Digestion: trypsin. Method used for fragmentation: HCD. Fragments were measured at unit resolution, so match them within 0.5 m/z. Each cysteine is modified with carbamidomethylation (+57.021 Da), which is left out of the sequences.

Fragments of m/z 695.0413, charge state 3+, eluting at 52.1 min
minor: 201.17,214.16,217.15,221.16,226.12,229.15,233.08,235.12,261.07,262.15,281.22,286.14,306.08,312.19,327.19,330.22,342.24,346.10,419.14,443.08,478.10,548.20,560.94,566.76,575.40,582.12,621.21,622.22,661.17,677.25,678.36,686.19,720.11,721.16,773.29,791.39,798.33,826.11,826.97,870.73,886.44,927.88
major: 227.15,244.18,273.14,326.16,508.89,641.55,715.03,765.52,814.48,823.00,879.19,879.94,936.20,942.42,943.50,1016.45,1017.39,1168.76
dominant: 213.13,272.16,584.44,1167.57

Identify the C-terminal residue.
Arginine, written R.

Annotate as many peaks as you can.
b2 at 213.13, y10++ at 584.44, y10 at 1167.57, y10 isotope at 1168.76, y14++ at 823.00, y8 at 942.42, y16++ at 936.20, y11++ at 641.55, b3 at 326.16, y13++ at 765.52, y12++ at 715.03, y8 isotope at 943.50, y4 at 548.20, y6 at 798.33, y2 at 306.08, y5 at 661.17, y3 at 419.14

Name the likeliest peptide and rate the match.
IVILDTFNPQGSHLEIMR
Estimated confidence: confident

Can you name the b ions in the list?
b2 and b3.

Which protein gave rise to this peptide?
Uncharacterized protein YxbB (yxbB, P46326), residues 137 to 154.

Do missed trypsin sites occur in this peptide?
It has none.